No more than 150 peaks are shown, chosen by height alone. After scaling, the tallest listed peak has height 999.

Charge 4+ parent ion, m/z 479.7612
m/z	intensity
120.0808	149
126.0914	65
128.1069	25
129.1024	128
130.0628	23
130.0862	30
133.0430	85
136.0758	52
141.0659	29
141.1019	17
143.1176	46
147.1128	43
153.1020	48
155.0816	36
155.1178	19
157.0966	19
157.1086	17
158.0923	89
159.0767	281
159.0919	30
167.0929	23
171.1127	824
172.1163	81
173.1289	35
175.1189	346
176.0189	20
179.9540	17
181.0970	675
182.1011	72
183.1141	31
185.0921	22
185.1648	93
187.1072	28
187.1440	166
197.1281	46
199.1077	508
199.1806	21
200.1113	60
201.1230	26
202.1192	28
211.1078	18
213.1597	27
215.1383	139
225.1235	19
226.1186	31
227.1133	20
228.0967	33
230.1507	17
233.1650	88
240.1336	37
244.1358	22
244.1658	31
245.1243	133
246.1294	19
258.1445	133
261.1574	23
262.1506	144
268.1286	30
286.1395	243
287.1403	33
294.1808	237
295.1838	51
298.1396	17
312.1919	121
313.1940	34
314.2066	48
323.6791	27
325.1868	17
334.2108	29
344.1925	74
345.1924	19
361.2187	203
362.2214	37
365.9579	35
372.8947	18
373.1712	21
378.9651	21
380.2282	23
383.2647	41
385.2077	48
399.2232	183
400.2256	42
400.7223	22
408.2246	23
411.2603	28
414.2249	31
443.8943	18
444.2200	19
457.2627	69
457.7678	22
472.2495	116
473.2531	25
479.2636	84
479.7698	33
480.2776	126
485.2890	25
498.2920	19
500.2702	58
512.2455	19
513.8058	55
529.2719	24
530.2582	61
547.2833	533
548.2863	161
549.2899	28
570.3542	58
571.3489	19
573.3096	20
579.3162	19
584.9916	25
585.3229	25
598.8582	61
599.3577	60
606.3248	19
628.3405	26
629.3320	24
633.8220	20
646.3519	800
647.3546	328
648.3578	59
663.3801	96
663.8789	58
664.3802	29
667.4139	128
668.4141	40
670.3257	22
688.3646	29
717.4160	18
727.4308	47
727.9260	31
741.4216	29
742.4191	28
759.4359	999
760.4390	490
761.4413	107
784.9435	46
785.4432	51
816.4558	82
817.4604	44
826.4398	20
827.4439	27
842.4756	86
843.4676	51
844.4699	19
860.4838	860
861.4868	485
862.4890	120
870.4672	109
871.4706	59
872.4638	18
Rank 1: VTM(ox)DKEGLLLLSRPD(cam)R
Confidence: 35%
Labelled peaks:
mz,ion
175.1189,y1
444.2200,y3
400.7223,y6^2
457.2627,y7^2
513.8058,y8^2
570.3542,y9^2
598.8582,y10^2
663.3801,y11^2
727.4308,y12^2
485.2890,y12^3
784.9435,y13^2
606.3248,y15^3
201.1230,b2
785.4432,b14^2
157.1086,y1-H2O
158.0923,y1-NH3
670.3257,y5-NH3
183.1141,b2-H2O
173.1289,a2
457.7678,y7^2+i
599.3577,y10^2+i
663.8789,y11^2+i
664.3802,y11^2+2i
727.9260,y12^2+i

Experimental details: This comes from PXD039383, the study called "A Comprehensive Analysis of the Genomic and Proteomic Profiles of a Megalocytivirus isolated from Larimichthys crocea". The sample under study is from Megalocytivirus sp. Genome sequencing and label-free proteomics of a megalocytivirus strain isolated from large yellow croaker, aimed at cataloguing the viral proteins. One run analyses the supernatant of virus-infected MFF-1 cells and one analyses sucrose-gradient purified virions. Experimental condition: strain: FD201807; material: supernatant of virus-infected cells; genome: OQ475017. Digestion enzyme: trypsin. How were the spectra acquired? On Q Exactive HF, using HCD.